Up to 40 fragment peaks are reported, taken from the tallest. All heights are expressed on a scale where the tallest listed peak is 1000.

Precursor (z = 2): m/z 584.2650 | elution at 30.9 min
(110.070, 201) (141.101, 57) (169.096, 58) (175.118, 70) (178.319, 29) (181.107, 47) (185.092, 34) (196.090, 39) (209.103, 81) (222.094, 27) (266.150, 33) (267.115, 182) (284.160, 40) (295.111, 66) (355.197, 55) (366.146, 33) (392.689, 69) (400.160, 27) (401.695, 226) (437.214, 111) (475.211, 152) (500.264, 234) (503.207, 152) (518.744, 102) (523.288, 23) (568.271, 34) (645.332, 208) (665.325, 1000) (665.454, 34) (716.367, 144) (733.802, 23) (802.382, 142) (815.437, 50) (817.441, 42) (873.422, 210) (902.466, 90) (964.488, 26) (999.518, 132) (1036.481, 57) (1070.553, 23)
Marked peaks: y1+ +R at 175.12, y4+ +YTE at 568.27, y5+ +P at 665.33, y6+ +H at 802.38, y6++ at 401.70, y7+ +A at 873.42, y7++ at 437.21, y8+ +Y at 1036.48, y8++ at 518.74, b2+ +MY at 295.11, b3+ +A at 366.15, b4+ +H at 503.21, y6-H2O++ at 392.69, a2+ at 267.12, a4+ at 475.21, internal-AH-CO at 181.11, internal-AH at 209.10, H immonium at 110.07
ID: MYAHPYTER
Confidence in the match: very high
Other possibilities: none in contention
Modified residues: none
Molecular formula: C52H74N14O15S
Error: -2.1 ppm
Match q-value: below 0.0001
Order not shown by the fragments: Y6-E8

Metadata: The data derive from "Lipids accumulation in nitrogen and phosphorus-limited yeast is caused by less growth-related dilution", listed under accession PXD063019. Organisms in this study: Yarrowia lipolytica and Rhodotorula toruloides. Peptides were produced with trypsin as the protease. Which fragmentation method? HCD.